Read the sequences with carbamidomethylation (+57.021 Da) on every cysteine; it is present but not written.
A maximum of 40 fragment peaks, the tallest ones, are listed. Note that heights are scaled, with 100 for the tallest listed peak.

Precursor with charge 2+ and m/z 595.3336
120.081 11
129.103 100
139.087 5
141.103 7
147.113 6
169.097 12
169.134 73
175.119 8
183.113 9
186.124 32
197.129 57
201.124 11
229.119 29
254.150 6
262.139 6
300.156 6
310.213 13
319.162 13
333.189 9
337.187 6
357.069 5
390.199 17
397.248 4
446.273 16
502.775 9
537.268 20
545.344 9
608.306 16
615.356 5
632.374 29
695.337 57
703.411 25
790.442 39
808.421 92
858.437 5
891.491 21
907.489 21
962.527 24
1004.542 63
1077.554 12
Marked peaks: {"y1": 147.113, "y2": 262.139, "y3": 319.162, "y4": 390.199, "y5": 537.268, "y6": 608.306, "y7": 695.337, "y8": 808.421, "y9": 907.489, "y10": 1004.542, "y10^2": 502.775, "b2": 186.124, "y1-18": 129.103, "b2-17": 169.097, "internal PV-28": 169.134, "internal IS-18": 183.113, "internal PV": 197.129, "internal IS": 201.124, "internal PVI": 310.213, "internal PVIS": 397.248, "internal PVISAF": 615.356, "imm(F)": 120.081}
ID: GKPVISAFAGDK, firm
Modified residues: none | Chemical formula: C54H88N14O16 | Precursor error: +2.0 ppm | Explained intensity: 71% | Bond coverage: 10 of 11 | Organism: Homo sapiens | Residues the ladder does not order: G1-K2

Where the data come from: The sample material stems from Homo sapiens. How were the ions fragmented? By HCD.